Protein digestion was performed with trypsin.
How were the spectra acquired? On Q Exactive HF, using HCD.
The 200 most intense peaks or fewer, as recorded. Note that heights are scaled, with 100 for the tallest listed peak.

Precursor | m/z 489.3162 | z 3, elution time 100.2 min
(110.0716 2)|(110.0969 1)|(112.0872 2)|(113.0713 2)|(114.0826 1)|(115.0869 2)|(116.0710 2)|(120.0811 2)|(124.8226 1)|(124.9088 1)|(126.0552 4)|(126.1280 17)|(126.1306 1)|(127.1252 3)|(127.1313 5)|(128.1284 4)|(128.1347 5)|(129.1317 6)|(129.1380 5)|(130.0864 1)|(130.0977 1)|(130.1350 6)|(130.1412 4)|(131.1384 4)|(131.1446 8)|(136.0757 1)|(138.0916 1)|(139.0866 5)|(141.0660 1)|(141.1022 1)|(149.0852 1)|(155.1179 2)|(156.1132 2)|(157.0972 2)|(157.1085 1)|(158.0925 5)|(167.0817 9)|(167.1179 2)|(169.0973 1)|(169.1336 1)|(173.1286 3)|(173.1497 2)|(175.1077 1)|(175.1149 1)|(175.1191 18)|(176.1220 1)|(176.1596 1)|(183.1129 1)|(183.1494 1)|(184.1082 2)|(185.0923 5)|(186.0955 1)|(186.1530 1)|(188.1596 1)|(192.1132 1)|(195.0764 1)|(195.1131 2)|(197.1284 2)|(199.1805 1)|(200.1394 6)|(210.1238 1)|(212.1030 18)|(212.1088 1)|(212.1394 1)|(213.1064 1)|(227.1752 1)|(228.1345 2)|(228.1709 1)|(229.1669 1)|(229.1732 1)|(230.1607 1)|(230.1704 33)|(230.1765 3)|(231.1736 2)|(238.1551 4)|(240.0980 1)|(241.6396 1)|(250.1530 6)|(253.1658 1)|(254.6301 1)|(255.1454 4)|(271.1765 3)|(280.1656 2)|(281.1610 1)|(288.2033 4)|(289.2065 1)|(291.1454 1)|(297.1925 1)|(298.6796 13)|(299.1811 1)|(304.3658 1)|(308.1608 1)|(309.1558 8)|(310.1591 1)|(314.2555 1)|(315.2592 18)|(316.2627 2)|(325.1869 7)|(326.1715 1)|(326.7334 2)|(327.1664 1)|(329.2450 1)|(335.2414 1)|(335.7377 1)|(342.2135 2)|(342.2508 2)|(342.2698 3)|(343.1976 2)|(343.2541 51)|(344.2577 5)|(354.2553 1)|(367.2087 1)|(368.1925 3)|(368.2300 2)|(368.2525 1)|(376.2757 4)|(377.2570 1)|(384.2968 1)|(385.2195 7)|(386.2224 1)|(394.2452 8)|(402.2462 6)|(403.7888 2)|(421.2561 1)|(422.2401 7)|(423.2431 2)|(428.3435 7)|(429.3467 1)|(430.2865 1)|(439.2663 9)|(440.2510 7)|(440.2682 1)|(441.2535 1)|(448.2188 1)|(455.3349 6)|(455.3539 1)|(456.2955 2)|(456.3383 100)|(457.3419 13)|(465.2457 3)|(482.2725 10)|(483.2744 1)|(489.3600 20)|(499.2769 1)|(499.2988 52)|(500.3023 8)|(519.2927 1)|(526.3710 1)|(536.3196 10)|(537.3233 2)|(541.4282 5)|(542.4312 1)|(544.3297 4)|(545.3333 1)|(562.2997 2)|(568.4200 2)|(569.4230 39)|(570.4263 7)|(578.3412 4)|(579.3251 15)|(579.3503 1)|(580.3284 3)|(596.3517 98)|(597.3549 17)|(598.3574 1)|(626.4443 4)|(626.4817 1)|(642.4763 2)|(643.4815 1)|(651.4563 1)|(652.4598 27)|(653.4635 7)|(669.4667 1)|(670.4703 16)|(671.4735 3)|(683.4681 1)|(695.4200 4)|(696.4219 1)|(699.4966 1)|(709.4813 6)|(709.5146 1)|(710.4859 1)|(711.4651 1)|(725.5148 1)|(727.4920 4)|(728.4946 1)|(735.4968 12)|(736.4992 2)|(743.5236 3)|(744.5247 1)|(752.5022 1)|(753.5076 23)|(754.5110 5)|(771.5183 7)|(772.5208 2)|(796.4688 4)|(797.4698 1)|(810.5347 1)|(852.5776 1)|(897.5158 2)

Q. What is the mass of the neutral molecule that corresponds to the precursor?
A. By the relation M = (m/z − 1.00728) × 3, M is 1464.927 Da.

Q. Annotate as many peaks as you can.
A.
| m/z | ion |
|---|---|
| 112.0872 | imm. R-NH3 |
| 126.1280 | reporter ion |
| 126.1306 | reporter ion |
| 127.1252 | reporter ion |
| 127.1313 | reporter ion |
| 128.1284 | reporter ion |
| 128.1347 | reporter ion |
| 129.1317 | reporter ion |
| 129.1380 | reporter ion |
| 130.1350 | reporter ion |
| 130.1412 | reporter ion |
| 131.1384 | reporter ion |
| 131.1446 | reporter ion |
| 157.1085 | y1-H2O |
| 158.0925 | y1-NH3 |
| 167.1179 | internal PP-CO |
| 169.1336 | internal VP-CO |
| 175.1191 | y1 |
| 176.1220 | y1 M+1 |
| 184.1082 | internal PN-CO |
| 195.1131 | internal PP |
| 197.1284 | internal VP |
| 199.1805 | internal LI-CO |
| 200.1394 | internal NL-CO |
| 212.1030 | internal PN |
| 213.1064 | internal PN M+1 |
| 227.1752 | internal LI |
| 228.1345 | internal NL |
| 230.1704 | tag ion |
| 231.1736 | tag ion M+1 |
| 241.6396 | y4-NH3^2 |
| 250.1530 | y4^2 |
| 271.1765 | y2-NH3 |
| 288.2033 | y2 |
| 289.2065 | y2 M+1 |
| 298.6796 | y5^2 |
| 299.1811 | y5^2 M+1 |
| 309.1558 | internal PPN |
| 310.1591 | internal PPN M+1 |
| 315.2592 | a1 |
| 316.2627 | a1 M+1 |
| 325.1869 | internal PNL |
| 343.2541 | b1 |
| 344.2577 | b1 M+1 |
| 385.2195 | y3-NH3 |
| 386.2224 | y3-NH3 M+1 |
| 402.2462 | y3 |
| 422.2401 | internal PPNL |
| 423.2431 | internal PPNL M+1 |
| 428.3435 | a2 |
| 429.3467 | a2 M+1 |
| 456.3383 | b2 |
| 457.3419 | b2 M+1 |
| 482.2725 | y4-NH3 |
| 483.2744 | y4-NH3 M+1 |
| 499.2988 | y4 |
| 500.3023 | y4 M+1 |
| 541.4282 | a3 |
| 542.4312 | a3 M+1 |
| 569.4230 | b3 |
| 570.4263 | b3 M+1 |
| 579.3251 | y5-NH3 |
| 580.3284 | y5-NH3 M+1 |
| 596.3517 | y5 |
| 597.3549 | y5 M+1 |
| 598.3574 | y5 M+2 |
| 642.4763 | a4 |
| 643.4815 | a4 M+1 |
| 652.4598 | b4-H2O |
| 653.4635 | b4-H2O M+1 |
| 670.4703 | b4 |
| 671.4735 | b4 M+1 |
| 695.4200 | y6 |
| 696.4219 | y6 M+1 |
| 743.5236 | a5 |
| 744.5247 | a5 M+1 |
| 753.5076 | b5-H2O |
| 754.5110 | b5-H2O M+1 |
| 771.5183 | b5 |
| 772.5208 | b5 M+1 |
| 796.4688 | y7 |
| 797.4698 | y7 M+1 |
| 852.5776 | b6-H2O |
| 897.5158 | y8 |

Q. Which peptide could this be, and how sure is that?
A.
- [+229.1629]-ILITTVPPNLR (very high)

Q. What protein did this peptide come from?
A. Interleukin enhancer-binding factor 2 (ILF2, Q12905), residues 175 to 185.

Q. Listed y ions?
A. y1, y2, y3, y4, y5, y6, y7 and y8.

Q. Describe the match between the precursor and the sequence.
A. The mass error is +2.5 ppm, as the calculated m/z is 489.3150.